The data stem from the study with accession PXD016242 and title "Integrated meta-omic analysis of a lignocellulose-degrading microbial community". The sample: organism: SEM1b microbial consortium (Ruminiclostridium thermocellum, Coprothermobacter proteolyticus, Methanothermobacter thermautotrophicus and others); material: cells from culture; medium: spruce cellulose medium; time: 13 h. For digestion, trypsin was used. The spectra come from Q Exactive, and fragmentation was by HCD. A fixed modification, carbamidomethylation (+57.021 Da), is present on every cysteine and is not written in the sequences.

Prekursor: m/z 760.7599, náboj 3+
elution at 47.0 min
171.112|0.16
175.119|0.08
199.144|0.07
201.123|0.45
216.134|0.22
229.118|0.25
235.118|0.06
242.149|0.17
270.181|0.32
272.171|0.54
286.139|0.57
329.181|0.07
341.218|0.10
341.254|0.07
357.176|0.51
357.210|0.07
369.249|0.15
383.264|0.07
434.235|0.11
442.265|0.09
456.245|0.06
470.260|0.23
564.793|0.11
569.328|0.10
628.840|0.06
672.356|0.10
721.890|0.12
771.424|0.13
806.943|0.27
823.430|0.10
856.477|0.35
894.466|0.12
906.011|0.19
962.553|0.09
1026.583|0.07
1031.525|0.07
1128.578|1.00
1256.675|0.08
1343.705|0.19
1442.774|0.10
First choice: DLGALVVAVVSKPHAFIEGTTR - 99%
Chemical formula: C103H170N28O30 | Backbone bonds with an ion: 16 of 21 | From protein: Cell division protein FtsZ (ftsZ, B5Y8D3) | Order taken from the database: D1-L2, F16-E18, G19-T21
Fragment ions: 171.11 (internal-LG), 175.12 (y1), 199.14 (internal-VV), 201.12 (a2), 216.13 (internal-SK), 229.12 (b2), 235.12 (internal-PH), 242.15 (internal-LGA), 270.18 (internal-VVA), 286.14 (b3), 329.18 (a4), 341.22 (internal-GALV), 357.18 (b4), 357.21 (internal-AVVS), 369.25 (internal-VVAV), 383.26 (internal-ALVV), 434.24 (y4), 442.27 (a5), 470.26 (b5), 564.79 (y10^2), 569.33 (b6), 628.84 (y11^2), 672.36 (y12^2), 721.89 (y13^2), 771.42 (y14^2), 806.94 (y15^2), 823.43 (y7), 856.48 (y16^2), 894.47 (y8), 906.01 (y17^2), 962.55 (y18^2), 1026.58 (y20^2), 1031.53 (y9), 1128.58 (y10), 1256.68 (y11), 1343.71 (y12), 1442.77 (y13)